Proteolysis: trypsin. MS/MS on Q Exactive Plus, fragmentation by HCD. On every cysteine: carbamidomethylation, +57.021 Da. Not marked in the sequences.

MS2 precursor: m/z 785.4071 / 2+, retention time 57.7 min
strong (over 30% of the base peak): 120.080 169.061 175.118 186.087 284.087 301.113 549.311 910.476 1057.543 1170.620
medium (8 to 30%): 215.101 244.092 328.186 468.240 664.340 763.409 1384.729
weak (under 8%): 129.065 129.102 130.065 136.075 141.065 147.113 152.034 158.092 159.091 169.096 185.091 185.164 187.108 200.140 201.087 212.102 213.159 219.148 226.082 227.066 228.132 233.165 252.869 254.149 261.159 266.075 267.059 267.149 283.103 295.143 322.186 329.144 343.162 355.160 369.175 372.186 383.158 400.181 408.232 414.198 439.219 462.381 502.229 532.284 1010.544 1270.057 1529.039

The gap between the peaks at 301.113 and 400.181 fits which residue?
A difference of 99.068 is observed; it matches valine (V), residue mass 99.068.

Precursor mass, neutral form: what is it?
In daltons, 1568.800, from (m/z − 1.00728) × 2.

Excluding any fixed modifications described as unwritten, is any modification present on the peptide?
No reportable modification.

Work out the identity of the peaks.
F immonium 120.080
a2 158.092
b2-NH3 169.061
y1 175.118
int VL-CO 185.164
b2 186.087
int DV-CO 187.108
int NI-CO 200.140
int VL 213.159
int DV 215.101
int NI 228.132
int LF-CO 233.165
int QD 244.092
int LF 261.159
int FF-CO 267.149
b3-H2O 283.103
b3-NH3 284.087
int FF 295.143
b3 301.113
y2 322.186
int DVL 328.186
int VDN 329.144
int QDV 343.162
a4 372.186
b4-NH3 383.158
b4 400.181
y4-NH3 532.284
y4 549.311
y5 664.340
y6 763.409
y7 910.476
y8 1057.543
y9 1170.620
y11 1384.729

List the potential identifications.
GQDVLFFVDNIFR
Certainty: almost certain, 99%